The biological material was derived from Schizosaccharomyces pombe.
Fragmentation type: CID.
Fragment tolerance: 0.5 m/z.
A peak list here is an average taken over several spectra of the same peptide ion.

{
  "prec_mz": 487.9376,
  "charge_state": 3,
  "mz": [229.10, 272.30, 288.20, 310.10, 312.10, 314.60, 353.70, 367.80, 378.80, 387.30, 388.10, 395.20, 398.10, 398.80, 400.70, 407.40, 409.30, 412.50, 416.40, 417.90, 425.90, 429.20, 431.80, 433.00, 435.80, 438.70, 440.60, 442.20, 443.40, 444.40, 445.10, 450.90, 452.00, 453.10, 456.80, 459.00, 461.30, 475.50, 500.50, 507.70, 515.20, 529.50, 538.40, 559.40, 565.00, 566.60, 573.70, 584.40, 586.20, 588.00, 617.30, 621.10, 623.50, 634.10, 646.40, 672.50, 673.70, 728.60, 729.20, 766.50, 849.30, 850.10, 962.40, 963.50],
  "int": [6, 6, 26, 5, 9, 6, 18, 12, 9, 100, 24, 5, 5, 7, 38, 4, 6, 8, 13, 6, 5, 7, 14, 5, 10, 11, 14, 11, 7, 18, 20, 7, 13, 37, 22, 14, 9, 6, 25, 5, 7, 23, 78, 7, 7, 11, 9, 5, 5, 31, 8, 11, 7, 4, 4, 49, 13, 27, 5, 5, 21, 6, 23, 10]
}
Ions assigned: 288.20 = y2; 367.80 = b7++; 387.30 = y3; 388.10 = y3 M+1; 412.50 = y7-H2O++; 416.40 = b8-H2O++; 456.80 = y8++; 500.50 = y4; 529.50 = b10-H2O++; 538.40 = b10++; 573.70 = y10++; 588.00 = b11++; 621.10 = b6; 728.60 = y6; 849.30 = b8; 962.40 = b9; 963.50 = b9 M+1
Best candidate: DSISM(+15.99)AIDLLVIR (confidence 99%)
Molecular formula: C63H112N16O21S; Theoretical neutral mass: 1460.7909 Da; Backbone bonds with an ion: 8 of 12; Protein match: Dolichyl-phosphate beta-glucosyltransferase (alg5, O60061); Position in protein: 293-305; Protein's organism: Schizosaccharomyces pombe; Stretches of unproven order: D1-I3, S4-M5, I12-R13